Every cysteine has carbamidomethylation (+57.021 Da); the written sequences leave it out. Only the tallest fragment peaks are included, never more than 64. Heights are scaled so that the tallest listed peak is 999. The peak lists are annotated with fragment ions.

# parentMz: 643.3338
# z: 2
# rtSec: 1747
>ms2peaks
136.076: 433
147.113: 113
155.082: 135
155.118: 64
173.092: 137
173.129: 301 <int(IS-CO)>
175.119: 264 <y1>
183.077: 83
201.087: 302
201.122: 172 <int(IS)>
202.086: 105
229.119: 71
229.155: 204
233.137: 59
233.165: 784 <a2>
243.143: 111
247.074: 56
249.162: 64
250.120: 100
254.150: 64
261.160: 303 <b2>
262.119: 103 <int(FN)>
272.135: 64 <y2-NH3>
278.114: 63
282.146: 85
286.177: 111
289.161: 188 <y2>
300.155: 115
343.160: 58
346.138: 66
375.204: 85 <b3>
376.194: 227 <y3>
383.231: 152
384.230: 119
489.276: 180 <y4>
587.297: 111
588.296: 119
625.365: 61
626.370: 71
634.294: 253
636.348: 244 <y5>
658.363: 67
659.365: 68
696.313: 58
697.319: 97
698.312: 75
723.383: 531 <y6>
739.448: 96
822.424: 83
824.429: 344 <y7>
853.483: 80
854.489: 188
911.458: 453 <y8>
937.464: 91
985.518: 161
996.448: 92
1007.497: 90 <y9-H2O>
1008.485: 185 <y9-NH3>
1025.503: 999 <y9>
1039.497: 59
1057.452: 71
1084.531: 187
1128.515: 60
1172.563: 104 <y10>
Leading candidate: LFNSTSFISNR
Chance of being right: 99%
Lower-ranked matches: none found
Elemental formula: C57H88N16O18 | Calculated monoisotopic mass: 1284.6463 Da | Precursor error: +5.3 ppm | Intensity explained: 53% | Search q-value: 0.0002 | Precursor neutral mass: 1284.653 Da | Residues the ladder does not order: none

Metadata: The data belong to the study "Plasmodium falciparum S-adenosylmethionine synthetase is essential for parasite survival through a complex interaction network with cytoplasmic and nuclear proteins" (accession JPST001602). Experimental condition: organism: Plasmodium falciparum; strain: NF54; extract: streptavidin pull-down of biotinylated proteins; method: nanoLC-MS/MS Orbitrap Exploris 480 DDA positive mode. Digestion of the proteins employed trypsin. Fragmentation was carried out by HCD.